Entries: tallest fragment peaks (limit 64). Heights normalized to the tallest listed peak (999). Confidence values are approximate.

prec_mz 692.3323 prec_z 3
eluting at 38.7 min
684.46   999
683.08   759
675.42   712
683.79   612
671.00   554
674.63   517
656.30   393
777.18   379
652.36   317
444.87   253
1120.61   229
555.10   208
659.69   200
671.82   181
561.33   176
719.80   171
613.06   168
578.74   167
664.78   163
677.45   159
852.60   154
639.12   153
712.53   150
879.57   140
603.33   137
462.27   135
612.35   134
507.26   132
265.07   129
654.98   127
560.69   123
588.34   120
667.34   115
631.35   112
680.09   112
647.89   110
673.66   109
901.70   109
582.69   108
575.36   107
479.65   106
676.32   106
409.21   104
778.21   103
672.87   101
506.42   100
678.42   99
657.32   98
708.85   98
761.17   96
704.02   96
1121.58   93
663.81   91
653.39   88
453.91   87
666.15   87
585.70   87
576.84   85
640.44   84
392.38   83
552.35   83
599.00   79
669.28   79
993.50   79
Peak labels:
453.91 b8++
506.42 b4
555.10 b10++
647.89 b12++
652.36 y6
653.39 y6 isotope
664.78 y13++
712.53 b13++ or y14-H2O++
852.60 y8
993.50 b9
Suggested sequence: RLVHQNSASDDAEASM(+15.99)ISK
Confidence: highly likely
Other candidates: n/a
Chemical formula: C83H139N27O33S
Theoretical neutral mass: 2073.9749 Da
Matched intensity: 12%
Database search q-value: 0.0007
Protein match: Cullin-1 (Cul1, Q9WTX6)
Protein positions: 473-491
Order not shown by the fragments: R1-H4, Q5-N6, S7-A8, A14-K19

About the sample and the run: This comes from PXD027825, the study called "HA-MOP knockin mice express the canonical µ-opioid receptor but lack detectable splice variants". The sample comes from Mus musculus. HA-tagged mu-opioid receptor (HA-MOP) knock-in mice were used to immunoisolate the receptor from brain, to map agonist-induced phosphorylation and to look for peptides of proposed C-terminal splice variants. Mice received saline, morphine, fentanyl or etonitazene, and the HA-MOP gel band of each brain immunoprecipitate was analysed by repeated nanoLC-MS/MS injections. Experimental condition: material: brain HA immunoprecipitate, HA-MOP gel band; genotype: HA-MOP knock-in (HA-tagged Oprm1); treatment: morphine; dose: 30 mg/kg i.p; time: 30 min; extract: anti-HA immunoprecipitation, in-gel tryptic digest. Protein cleavage by trypsin. Instrument and fragmentation method: LTQ Orbitrap Velos, CID. Low-resolution MS/MS; allow 0.5 m/z on fragment masses.